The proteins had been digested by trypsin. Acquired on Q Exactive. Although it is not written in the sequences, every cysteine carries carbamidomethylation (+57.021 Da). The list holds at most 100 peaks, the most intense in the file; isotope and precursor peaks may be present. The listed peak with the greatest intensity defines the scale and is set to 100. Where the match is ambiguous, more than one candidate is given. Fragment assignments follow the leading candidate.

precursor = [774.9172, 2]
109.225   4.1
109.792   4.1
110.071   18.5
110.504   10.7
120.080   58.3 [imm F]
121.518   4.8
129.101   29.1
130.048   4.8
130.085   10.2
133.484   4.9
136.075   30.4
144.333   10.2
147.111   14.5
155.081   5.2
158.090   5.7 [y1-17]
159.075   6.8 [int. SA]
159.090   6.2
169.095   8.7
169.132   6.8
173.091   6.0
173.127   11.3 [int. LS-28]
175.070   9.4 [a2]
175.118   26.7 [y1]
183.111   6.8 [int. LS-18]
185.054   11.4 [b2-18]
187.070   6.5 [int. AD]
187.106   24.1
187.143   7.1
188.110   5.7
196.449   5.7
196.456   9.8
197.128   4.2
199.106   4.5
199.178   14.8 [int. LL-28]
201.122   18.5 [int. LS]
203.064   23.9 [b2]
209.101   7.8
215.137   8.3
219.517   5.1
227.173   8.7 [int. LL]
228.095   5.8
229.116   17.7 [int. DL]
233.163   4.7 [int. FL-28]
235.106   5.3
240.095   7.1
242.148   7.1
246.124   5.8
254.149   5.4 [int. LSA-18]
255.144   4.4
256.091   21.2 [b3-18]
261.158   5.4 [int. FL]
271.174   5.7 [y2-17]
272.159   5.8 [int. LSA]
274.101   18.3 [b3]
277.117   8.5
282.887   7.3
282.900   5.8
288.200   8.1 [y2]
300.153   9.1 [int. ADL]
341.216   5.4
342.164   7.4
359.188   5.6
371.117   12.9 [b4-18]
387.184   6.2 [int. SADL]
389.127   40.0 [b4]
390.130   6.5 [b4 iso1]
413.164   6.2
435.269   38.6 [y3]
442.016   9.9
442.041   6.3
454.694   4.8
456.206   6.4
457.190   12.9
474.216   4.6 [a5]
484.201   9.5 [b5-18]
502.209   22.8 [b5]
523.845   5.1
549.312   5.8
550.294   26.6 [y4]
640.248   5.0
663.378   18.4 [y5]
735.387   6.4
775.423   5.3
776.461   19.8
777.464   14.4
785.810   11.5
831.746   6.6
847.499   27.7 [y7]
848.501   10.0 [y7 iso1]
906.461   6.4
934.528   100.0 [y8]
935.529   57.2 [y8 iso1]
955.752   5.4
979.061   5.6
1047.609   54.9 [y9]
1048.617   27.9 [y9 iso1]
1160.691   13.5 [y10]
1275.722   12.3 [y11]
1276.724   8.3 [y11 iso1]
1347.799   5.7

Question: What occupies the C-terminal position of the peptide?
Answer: R, arginine.

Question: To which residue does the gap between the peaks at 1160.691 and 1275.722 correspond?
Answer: A difference of 115.031 is observed; it matches aspartate (D), residue mass 115.027.

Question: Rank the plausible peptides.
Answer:
1. DSADLLSALLDFLR: secure, 99%